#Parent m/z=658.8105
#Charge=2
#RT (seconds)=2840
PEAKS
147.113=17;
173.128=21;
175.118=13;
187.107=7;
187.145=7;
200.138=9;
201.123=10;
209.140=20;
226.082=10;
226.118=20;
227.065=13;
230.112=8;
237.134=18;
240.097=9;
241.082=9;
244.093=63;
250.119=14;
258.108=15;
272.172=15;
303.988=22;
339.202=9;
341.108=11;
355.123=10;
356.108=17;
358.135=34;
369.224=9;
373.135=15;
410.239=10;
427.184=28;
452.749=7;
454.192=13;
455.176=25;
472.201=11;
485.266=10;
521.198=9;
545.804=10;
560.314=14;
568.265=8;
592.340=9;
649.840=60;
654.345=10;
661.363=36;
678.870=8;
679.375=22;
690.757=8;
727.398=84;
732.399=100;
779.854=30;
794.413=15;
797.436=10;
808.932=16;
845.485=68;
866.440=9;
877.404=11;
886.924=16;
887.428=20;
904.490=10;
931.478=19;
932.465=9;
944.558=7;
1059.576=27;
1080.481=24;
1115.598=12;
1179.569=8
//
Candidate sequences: {"HVSDWLDETSK": 0.90}
Modifications: none
Molecular formula: C57H85N15O21
Calculated mass: 1315.6044 Da
Error: +1.5 ppm
Backbone bonds with an ion: 3 of 10
Protein match: Spermatid perinuclear RNA-binding protein (STRBP, Q08E27)
Taxon: Bos taurus
Measured neutral mass: 1315.606 Da
Residues the ladder does not order: S3-S10
Peaks accounted for:
1080.481: y9
209.140: a2
237.134: b2
147.113: y1
1179.569: y10
Further peaks fit a co-eluting peptide: QEDVIATANLSR (2+, m/z 658.84): y1 175.118, b2 258.108, b3 373.135, b4 472.201, y5 560.314, y6 661.363, y7 732.399, y8 845.485, y9 944.558, y10 1059.576

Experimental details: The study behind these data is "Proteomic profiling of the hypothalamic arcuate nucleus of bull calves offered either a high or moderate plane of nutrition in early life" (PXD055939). Sampled organism(s): Bos taurus. The digestion used trypsin. Peptides were fragmented with HCD and the spectra were recorded on Q Exactive HF.